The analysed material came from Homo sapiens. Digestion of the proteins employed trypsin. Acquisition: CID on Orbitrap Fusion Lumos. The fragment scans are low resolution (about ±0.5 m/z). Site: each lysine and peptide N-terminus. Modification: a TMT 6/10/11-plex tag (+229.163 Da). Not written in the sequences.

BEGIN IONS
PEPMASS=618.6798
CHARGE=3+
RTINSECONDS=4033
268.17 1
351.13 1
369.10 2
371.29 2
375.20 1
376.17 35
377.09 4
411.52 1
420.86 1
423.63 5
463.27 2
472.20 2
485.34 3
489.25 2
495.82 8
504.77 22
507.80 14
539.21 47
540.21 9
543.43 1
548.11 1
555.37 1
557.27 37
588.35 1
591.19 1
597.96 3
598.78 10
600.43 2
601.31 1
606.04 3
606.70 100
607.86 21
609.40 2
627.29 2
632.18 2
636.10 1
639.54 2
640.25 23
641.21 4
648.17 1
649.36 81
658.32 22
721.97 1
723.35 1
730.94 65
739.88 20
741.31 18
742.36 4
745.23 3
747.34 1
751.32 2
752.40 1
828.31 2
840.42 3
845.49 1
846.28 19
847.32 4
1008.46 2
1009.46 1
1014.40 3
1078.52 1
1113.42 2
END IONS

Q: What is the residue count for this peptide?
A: A total of 13 residues.

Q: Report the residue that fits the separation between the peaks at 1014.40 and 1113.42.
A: The residue matching the gap of 99.02 is valine (V), residue mass 99.07.

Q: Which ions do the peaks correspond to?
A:
y1 +K	376.17
y2 +Y	539.21
y3 +T	640.25
y4 +T	741.31
y4 2+	371.29
y5 +V	840.42
y7 +PA	1008.46
y7 2+	504.77
b5	745.23
b6 +T	846.28
b6 2+	423.63
b8 +PA	1014.40
b8 2+	507.80
b9 +V	1113.42
b9 2+	557.27
b11 2+ +TT	658.32
b12 2+ +Y	739.88
y7-H2O 2+	495.82
b10-H2O 2+	598.78
b11-H2O 2+	649.36
b12-H2O 2+	730.94
y1 iso1	377.09
y2 iso1	540.21
y3 iso1	641.21
y4 iso1	742.36
b6 iso1	847.32
y7 iso1	1009.46

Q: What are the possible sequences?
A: DASELTPAVTTYK
Est. probability: 99%

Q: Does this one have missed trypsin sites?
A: No.